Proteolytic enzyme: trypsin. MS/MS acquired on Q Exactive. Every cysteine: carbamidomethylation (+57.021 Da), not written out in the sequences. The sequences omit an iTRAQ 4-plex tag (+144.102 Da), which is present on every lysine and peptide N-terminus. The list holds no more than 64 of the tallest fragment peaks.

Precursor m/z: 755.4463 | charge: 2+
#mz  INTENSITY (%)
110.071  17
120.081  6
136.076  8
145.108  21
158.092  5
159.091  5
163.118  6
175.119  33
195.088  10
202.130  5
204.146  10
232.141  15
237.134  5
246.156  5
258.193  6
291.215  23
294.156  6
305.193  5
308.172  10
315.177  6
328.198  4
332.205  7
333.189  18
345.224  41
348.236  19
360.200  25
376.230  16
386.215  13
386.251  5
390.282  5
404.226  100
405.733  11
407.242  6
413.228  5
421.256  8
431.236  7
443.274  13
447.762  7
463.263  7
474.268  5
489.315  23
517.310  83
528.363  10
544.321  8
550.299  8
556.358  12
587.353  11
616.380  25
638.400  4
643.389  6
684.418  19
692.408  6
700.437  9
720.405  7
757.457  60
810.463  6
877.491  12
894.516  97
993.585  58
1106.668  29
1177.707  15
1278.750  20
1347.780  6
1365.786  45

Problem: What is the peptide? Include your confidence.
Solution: STALVHGILEGIR (confidence 99%)

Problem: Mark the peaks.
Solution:
* 110.071 = imm. H
* 145.108 = tag ion
* 158.092 = y1-NH3
* 175.119 = y1
* 195.088 = int(HG)
* 204.146 = a1
* 232.141 = b1
* 237.134 = int(VH)
* 294.156 = int(VHG)
* 305.193 = a2
* 308.172 = int(HGI)
* 315.177 = b2-H2O
* 328.198 = y3-NH3
* 333.189 = b2
* 345.224 = y3
* 376.230 = a3
* 386.215 = b3-H2O
* 404.226 = b3
* 405.733 = b7^2
* 407.242 = int(LVHG)
* 421.256 = int(ALVH)
* 447.762 = y8^2
* 474.268 = y4
* 489.315 = a4
* 517.310 = b4
* 587.353 = y5
* 616.380 = b5
* 700.437 = y6
* 757.457 = y7
* 810.463 = b7
* 877.491 = y8-NH3
* 894.516 = y8
* 993.585 = y9
* 1106.668 = y10
* 1177.707 = y11
* 1278.750 = y12

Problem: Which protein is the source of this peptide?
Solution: NPC intracellular cholesterol transporter 2 (Npc2, Q9Z0J0), residues 70 to 82.

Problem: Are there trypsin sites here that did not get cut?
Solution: Zero.